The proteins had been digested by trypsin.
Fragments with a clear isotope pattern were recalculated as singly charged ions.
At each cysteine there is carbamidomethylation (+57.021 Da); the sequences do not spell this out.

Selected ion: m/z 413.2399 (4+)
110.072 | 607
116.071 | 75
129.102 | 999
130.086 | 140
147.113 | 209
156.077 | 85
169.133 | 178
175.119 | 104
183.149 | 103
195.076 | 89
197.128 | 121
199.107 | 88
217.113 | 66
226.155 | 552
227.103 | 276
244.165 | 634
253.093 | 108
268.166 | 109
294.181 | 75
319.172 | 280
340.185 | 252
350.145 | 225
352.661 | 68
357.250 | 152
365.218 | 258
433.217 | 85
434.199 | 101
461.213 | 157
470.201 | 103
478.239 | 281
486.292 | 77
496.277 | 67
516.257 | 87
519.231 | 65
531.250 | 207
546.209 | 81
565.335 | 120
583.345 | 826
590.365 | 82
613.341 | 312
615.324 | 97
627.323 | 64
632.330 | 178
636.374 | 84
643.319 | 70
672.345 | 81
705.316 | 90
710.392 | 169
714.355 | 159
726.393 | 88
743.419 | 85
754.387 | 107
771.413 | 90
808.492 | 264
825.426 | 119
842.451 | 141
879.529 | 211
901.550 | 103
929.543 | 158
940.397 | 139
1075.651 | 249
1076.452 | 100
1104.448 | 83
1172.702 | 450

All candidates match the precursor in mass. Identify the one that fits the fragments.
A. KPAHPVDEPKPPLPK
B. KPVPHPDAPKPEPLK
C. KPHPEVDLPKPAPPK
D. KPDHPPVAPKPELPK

D; KPDHPPVAPKPELPK. Matches among the b and y ions: 4 for A, 9 for B, 3 for C and 14 for D.

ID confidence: confident
Explained peaks:
129.102	y1-H2O
583.345	y5
244.165	y2
110.072	immonium H
226.155	b2
1172.702	y11
478.239	b4
227.103	internal-PE
808.492	y7
365.218	internal-PPVA
340.185	internal-PEL
1075.651	y10
350.145	internal-PDH
879.529	y8
147.113	y1
169.133	internal-PV-CO
461.213	b4-NH3
357.250	y3
842.451	b8
130.086	y1-NH3
197.128	internal-PV
565.335	y5-H2O
825.426	b8-NH3
268.166	internal-PVA
253.093	internal-DH
754.387	b7-NH3
771.413	b7
199.107	internal-PE-CO
743.419	b14-H2O++
590.365	internal-PPVAPK
672.345	b6
486.292	y4
294.181	internal-PPV
643.319	internal-PDHPPV